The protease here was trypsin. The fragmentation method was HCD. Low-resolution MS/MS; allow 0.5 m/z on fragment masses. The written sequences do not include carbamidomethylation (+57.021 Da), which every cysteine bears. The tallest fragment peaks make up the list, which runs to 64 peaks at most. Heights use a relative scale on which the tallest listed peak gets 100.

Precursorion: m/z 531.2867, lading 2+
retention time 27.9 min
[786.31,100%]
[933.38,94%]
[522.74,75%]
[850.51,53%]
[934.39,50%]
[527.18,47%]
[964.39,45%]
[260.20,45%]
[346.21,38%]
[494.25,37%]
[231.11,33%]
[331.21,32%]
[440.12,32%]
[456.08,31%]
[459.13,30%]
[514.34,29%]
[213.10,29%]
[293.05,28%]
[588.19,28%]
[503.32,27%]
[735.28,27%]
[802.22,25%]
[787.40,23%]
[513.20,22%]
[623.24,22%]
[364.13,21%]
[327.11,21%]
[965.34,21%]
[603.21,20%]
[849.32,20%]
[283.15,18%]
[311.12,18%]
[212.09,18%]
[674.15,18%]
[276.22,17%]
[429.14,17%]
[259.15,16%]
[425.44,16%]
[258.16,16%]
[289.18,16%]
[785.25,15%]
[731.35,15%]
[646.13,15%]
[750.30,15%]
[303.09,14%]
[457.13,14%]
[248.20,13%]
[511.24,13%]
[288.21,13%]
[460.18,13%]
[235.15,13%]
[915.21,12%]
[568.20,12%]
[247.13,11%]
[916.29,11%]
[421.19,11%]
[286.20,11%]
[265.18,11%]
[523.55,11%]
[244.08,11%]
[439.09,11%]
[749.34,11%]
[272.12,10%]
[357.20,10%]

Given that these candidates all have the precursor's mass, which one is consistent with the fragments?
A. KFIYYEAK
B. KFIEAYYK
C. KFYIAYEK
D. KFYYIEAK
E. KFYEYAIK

KFYEYAIK, candidate E.

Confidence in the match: 99%
Assignments: [(260.20, "y2"), (331.21, "y3"), (494.25, "y4"), (623.24, "y5"), (786.31, "y6"), (933.38, "y7"), (439.09, "b3"), (568.20, "b4"), (731.35, "b5"), (802.22, "b6"), (258.16, "b2-H2O"), (259.15, "b2-NH3"), (421.19, "b3-H2O"), (785.25, "b6-NH3"), (787.40, "y6 M+1"), (934.39, "y7 M+1")]